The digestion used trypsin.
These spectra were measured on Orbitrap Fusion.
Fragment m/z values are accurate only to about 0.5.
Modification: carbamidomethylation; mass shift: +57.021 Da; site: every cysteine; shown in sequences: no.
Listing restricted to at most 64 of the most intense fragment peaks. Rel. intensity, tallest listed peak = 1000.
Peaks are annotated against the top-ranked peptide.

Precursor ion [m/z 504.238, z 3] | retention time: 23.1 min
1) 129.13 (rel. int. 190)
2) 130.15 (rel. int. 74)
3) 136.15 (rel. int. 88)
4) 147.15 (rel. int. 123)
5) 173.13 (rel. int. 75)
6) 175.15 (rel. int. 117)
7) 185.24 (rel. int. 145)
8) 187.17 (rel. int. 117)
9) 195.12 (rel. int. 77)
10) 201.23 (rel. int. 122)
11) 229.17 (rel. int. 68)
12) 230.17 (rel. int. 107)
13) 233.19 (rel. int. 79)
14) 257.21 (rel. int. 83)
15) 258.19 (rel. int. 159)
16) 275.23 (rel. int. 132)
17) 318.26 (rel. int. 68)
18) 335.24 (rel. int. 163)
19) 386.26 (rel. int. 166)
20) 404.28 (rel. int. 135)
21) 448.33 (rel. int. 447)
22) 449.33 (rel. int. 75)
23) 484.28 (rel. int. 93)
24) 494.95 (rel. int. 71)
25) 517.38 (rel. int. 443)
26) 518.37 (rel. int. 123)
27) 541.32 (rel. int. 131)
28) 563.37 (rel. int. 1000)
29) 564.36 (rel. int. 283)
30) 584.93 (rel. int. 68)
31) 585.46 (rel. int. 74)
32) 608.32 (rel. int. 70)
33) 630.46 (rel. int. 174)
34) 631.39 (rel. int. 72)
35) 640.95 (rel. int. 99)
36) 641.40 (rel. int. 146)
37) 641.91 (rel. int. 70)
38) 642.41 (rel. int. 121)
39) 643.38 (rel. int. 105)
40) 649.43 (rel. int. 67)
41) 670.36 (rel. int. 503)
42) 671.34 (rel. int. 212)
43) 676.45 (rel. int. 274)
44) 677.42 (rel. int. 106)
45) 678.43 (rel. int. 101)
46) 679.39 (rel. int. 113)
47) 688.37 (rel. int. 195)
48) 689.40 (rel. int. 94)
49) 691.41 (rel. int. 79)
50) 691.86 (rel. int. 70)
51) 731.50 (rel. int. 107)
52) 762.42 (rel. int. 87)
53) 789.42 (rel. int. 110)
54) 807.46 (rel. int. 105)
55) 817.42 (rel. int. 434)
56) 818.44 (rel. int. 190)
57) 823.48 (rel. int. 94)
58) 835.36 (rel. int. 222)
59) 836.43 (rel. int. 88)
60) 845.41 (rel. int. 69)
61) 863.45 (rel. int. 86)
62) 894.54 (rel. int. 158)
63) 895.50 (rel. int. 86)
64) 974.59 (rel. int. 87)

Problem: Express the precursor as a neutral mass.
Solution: With 1.00728 as the proton mass, (m/z − 1.00728) × 3 = 1509.692 Da.

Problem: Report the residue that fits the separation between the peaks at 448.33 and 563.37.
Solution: The residue mass of aspartate (D) is 115.03, which matches the gap of 115.04.

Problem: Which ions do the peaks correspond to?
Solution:
175.15	y_1
335.24	y_2
448.33	y_3
449.33	y_3+i
484.28	b_4-18
541.32	b_5-18
563.37	y_4
564.36	y_4+i
640.95	y_10^2
670.36	b_6-18
671.34	b_6-18+i
676.45	y_5
677.42	y_5+i
688.37	b_6
689.40	b_6+i
691.41	y_11^2
817.42	b_7-18
818.44	b_7-18+i
823.48	y_6
835.36	b_7
836.43	b_7+i

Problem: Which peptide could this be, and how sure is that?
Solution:
1. ETDRGEFLDLCR | near certain, 99%

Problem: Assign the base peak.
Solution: m/z 563.37 is y_4: the last 4 residues (DLCR), charge 1+.

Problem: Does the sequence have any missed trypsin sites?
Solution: Cleavage was missed after R4, for a total of 1.

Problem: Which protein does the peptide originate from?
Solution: Valine--tRNA ligase (Nmar_1477, A9A4R9), residues 103 to 114.

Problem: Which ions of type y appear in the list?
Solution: y1, y2, y3, y4, y5, y6, y10 and y11.